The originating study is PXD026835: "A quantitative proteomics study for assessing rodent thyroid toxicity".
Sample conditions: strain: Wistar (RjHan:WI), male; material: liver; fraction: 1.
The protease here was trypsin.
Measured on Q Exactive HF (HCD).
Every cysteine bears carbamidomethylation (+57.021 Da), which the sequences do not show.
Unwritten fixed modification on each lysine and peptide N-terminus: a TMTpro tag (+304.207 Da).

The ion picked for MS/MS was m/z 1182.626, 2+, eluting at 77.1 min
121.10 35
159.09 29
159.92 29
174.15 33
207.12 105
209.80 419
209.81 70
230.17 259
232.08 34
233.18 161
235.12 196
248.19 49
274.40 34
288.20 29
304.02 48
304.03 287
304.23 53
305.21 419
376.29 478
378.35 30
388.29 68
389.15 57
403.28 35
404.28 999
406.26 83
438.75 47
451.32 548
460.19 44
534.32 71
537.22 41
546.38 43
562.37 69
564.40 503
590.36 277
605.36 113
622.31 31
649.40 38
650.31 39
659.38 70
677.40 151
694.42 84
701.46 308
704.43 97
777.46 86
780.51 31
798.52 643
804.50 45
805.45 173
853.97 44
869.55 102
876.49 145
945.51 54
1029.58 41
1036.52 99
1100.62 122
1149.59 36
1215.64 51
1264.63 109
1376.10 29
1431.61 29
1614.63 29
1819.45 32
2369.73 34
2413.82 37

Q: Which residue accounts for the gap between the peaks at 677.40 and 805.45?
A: A gap of 128.05 fits glutamine (Q), residue mass 128.06.

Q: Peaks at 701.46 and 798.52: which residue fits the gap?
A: The observed gap, 97.06, agrees with the residue mass of proline (P), 97.05.

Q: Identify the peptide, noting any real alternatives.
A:
1) VWSQACLDACAPHLK (99%)

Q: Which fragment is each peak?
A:
404.28,b1
798.52,y4
451.32,y1
564.40,y2
376.29,a1
305.21,cleaved tag
701.46,y3
590.36,b2
235.12,PH internal
805.45,b4
677.40,b3
876.49,b5
1100.62,y7
1264.63,b8
207.12,PH-CO internal
869.55,y5
1036.52,b6
777.46,a4
659.38,b3-H2O
562.37,a2
389.15,CLD internal
1215.64,y8
460.19,ACLD internal
1029.58,y6
649.40,a3
232.08,AC internal
780.51,y4-H2O
159.09,imm. W

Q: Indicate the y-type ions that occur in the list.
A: y1, y2, y3, y4, y5, y6, y7 and y8.

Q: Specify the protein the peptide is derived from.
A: Xylulose kinase (Xylb, Q3MIF4), residues 228 to 242.